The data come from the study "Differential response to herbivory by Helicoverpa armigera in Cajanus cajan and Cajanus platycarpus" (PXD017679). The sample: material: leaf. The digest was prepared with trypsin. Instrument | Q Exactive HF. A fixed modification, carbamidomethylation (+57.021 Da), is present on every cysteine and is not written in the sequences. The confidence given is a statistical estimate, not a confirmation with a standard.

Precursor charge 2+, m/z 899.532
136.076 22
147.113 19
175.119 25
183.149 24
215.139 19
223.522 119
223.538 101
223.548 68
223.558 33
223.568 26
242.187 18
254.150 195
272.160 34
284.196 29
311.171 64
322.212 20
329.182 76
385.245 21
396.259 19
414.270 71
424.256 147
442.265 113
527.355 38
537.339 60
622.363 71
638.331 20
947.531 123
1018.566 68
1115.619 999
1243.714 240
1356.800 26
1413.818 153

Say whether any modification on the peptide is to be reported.
Negative.

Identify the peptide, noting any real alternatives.
GTILGIKPAPVLASFSAR, near certain, 99%

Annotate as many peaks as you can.
175.119: y1+, 638.331: y6+, 947.531: y9+, 1018.566: y10+, 1115.619: y11+, 1243.714: y12+, 622.363: y12++, 1356.800: y13+, 1413.818: y14+, 272.160: b3+, 385.245: b4+, 442.265: b5+, 254.150: b3-H2O+, 424.256: b5-H2O+, 537.339: b6-H2O+, 414.270: a5+, 215.139: internal TI, 242.187: internal IK, 284.196: internal ILG, 396.259: internal GIKP

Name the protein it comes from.
Subtilisin-like protease (KK1_021953, A0A151TMP3), residues 249 to 266.

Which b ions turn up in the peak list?
b3, b4 and b5.

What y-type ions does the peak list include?
y1, y6, y9, y10, y11, y12, y13 and y14.

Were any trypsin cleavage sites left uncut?
No.